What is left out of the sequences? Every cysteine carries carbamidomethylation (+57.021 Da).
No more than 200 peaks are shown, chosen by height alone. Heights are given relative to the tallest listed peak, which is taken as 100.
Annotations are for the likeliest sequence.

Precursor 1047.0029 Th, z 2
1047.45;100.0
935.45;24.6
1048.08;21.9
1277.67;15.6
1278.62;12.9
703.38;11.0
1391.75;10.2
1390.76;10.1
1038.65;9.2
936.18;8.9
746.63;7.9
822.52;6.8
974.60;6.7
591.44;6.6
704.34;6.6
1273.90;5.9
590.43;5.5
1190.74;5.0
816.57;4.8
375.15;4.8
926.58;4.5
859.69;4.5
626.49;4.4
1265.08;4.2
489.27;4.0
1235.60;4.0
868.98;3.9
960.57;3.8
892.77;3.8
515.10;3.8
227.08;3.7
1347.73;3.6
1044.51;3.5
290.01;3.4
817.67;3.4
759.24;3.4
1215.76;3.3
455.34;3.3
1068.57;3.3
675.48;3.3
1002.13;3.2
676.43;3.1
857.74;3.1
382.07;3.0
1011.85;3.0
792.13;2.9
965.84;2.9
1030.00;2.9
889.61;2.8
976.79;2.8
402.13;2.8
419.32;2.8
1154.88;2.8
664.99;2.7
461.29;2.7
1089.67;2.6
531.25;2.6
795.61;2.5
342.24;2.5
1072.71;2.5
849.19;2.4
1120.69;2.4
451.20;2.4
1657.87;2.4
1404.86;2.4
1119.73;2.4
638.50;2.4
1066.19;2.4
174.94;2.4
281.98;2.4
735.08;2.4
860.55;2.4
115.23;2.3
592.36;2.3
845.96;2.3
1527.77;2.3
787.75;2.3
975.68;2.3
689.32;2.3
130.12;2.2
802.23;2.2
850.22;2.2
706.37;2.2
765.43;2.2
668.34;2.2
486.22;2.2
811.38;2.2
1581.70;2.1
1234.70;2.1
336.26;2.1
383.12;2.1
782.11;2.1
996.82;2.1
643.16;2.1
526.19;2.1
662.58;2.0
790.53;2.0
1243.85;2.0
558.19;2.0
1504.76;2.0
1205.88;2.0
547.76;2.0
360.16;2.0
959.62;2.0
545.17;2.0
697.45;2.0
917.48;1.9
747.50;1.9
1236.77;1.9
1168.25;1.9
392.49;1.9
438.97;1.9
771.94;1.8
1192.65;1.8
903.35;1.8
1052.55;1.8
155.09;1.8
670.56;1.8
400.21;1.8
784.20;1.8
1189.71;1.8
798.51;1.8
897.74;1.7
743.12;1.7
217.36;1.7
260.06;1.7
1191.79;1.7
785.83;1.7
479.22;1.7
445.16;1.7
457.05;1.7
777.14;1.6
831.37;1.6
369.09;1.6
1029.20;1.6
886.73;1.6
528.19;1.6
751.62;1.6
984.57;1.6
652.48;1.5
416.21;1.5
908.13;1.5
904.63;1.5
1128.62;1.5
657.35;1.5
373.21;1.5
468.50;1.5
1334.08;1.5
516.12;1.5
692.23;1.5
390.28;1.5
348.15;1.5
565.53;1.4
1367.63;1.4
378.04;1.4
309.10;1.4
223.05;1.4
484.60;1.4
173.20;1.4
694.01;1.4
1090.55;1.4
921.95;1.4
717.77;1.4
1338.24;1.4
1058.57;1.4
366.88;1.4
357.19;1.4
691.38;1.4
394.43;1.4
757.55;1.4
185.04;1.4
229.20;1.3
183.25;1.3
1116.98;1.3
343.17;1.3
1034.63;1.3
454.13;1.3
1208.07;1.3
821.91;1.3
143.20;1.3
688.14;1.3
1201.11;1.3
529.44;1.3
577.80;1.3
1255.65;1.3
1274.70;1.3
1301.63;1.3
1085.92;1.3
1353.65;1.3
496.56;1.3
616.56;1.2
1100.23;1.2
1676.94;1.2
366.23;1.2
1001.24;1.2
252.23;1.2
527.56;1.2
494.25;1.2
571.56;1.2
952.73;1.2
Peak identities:
1277.67	y12
1278.62	y12 iso1
703.38	b6
1391.75	y13 iso1
1390.76	y13
746.63	y7
974.60	y9
704.34	b6 iso1
590.43	y5
1190.74	y11
816.57	b7
859.69	y8
489.27	y4
1347.73	b12
675.48	a6
1089.67	y10
451.20	b4
1657.87	b16-18
1404.86	b13
1119.73	b10
860.55	y8 iso1
1527.77	y14
975.68	y9 iso1
689.32	y6
1234.70	b11
747.50	y7 iso1
798.51	b7-18
1191.79	y11 iso1
1090.55	y10 iso1
Peptide call: [-17.0265]-QIPEDHLSTDDLGVTAGWR [confident, 99%]
Modified residues: cyclisation to pyroglutamate on the N-terminus; Monoisotopic mass: 2091.9861 Da; Cleavages seen: 12 of 18; Taxon: Methylorubrum extorquens; Neutral mass: 2091.991 Da; Residues the ladder does not order: Q1-E4, A16-R19

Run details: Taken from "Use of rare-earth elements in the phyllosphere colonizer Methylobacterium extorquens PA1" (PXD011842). The sample was obtained from Methylorubrum extorquens PA1. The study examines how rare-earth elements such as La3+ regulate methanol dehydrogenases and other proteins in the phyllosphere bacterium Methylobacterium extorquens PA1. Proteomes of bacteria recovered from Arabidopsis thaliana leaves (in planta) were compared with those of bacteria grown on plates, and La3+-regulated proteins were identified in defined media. Sample conditions: strain: PA1; material: bacterial cells. Protease: trypsin. Instrument = Orbitrap Fusion; fragmentation = HCD. Fragment tolerance: 0.5 m/z.